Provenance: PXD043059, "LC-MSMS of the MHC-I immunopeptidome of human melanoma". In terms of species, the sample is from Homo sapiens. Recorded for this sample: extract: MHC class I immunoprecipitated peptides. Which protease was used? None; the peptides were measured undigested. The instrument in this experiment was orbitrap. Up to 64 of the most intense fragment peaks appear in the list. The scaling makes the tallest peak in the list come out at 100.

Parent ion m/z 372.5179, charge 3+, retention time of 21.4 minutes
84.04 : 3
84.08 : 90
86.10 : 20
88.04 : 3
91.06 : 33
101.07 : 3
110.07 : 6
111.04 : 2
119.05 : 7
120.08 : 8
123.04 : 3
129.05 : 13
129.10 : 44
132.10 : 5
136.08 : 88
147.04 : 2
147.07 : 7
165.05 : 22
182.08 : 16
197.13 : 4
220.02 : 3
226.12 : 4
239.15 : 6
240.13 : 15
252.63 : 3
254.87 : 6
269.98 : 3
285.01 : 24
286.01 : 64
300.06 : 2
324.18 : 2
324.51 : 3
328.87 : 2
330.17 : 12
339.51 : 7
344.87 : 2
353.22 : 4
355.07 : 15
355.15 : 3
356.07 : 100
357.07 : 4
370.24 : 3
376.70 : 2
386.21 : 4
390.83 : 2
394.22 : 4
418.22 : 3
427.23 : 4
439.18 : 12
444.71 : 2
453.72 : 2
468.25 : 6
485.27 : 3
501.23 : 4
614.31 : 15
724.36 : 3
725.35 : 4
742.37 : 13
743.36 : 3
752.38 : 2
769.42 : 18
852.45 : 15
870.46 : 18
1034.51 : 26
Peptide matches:
1) KQIDKSSM[Oxidation]Y [0.99]
Modifications: oxidation on M8 | Molecular formula: C47H78N12O17S | Monoisotopic mass: 1114.5329 Da | Bond coverage: 4 of 8 | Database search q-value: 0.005 | Source protein: Cytochrome P450 4V2 (CYP4V2, Q6ZWL3) | Location: 116-124 | Observed mass: 1114.532 Da | Order not shown by the fragments: K1-I3, K5-S7
Peak labels:
  84.08 Imm-K-17
  136.08 Imm-Y
  86.10 Imm-L/I
  769.42 b7-18
  182.08 y1
  240.13 b2-17
  439.18 y4-64
  120.08 b2-18^2
  468.25 b4-17
  239.15 b2-18
  353.22 b3-17
  394.22 b7^2
  84.04 Imm-Q-17
  370.24 b3
  485.27 b4
  88.04 Imm-D
  101.07 Imm-Q